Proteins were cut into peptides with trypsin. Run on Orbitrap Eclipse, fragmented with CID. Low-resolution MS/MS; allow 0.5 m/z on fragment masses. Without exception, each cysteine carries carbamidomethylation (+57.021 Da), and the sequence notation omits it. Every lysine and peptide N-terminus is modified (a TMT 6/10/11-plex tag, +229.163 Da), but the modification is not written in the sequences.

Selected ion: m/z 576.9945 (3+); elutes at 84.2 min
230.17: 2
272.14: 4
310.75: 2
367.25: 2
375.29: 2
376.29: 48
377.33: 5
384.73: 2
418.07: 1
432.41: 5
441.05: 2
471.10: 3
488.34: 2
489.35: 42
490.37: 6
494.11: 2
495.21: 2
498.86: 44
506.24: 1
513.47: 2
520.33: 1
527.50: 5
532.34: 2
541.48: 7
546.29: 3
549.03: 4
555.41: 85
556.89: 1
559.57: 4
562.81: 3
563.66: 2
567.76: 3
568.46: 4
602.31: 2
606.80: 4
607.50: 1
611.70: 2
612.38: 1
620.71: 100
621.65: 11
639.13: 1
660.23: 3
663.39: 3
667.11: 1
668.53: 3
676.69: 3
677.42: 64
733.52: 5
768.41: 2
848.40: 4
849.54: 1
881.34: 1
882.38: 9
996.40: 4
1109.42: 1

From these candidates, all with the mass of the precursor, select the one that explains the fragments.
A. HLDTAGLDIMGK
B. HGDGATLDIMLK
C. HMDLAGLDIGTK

HGDGATLDIMLK, labeled B. Matched b and y ions by option: 4 for A, 18 for B and 4 for C.

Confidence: confident, 99%
Fragment assignments:
y3++ 310.75
y1 376.29
y1 isotope 377.33
b6++ 384.73
b7-H2O++ 432.41
y2 489.35
y2 isotope 490.37
b8++ 498.86
b9-H2O++ 546.29
b9++ 555.41
y3-H2O 602.31
b10++ 620.71
b11-H2O++ 668.53
b11++ 677.42
y4 733.52
b6 768.41
y5 848.40
y5 isotope 849.54
b8 996.40